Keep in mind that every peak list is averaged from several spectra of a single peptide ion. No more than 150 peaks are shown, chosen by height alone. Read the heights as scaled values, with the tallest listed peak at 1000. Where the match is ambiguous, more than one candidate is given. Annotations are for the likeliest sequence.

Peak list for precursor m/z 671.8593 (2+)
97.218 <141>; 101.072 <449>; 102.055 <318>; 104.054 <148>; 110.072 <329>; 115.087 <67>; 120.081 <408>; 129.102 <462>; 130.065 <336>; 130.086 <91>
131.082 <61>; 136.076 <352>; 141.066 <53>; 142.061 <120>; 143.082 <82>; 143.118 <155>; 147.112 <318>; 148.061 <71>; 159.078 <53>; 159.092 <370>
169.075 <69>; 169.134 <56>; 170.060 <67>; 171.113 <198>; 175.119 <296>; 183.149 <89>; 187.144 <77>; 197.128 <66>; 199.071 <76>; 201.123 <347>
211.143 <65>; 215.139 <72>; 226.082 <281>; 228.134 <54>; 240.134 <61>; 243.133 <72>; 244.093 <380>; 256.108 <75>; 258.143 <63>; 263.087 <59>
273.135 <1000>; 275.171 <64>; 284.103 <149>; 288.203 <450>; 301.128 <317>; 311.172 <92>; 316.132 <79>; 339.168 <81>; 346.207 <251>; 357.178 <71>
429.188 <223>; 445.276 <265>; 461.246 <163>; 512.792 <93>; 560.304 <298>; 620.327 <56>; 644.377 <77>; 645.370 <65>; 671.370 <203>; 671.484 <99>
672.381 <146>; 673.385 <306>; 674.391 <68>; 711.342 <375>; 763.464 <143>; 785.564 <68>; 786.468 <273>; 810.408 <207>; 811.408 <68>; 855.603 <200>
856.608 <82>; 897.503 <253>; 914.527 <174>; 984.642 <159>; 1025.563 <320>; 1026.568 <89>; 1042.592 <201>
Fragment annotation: [(273.135, "a2"), (129.102, "y1-H2O"), (101.072, "imm Q"), (159.092, "imm W"), (1025.563, "y9-NH3"), (147.112, "y1"), (301.128, "b2"), (560.304, "y5"), (786.468, "y7"), (445.276, "y4"), (897.503, "y8-NH3"), (346.207, "y3"), (429.188, "b3"), (1042.592, "y9"), (914.527, "y8"), (284.103, "b2-NH3"), (512.792, "y9-H2O++"), (130.086, "y1-NH3"), (1026.568, "y9-NH3 isotope"), (275.171, "y2"), (258.143, "y2-NH3")]
Match: NWQQLLDVAQK, 0.99
Modified residues: none
Molecular formula: C60H95N17O18
Calculated monoisotopic mass: 1341.7041 Da
Source protein: Putative ABC transporter periplasmic-binding protein YcjN (ycjN, P76042)
Species: Escherichia coli
Stretches of unproven order: N1-W2

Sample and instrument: The biological material was derived from Escherichia coli. How were the ions fragmented? By HCD.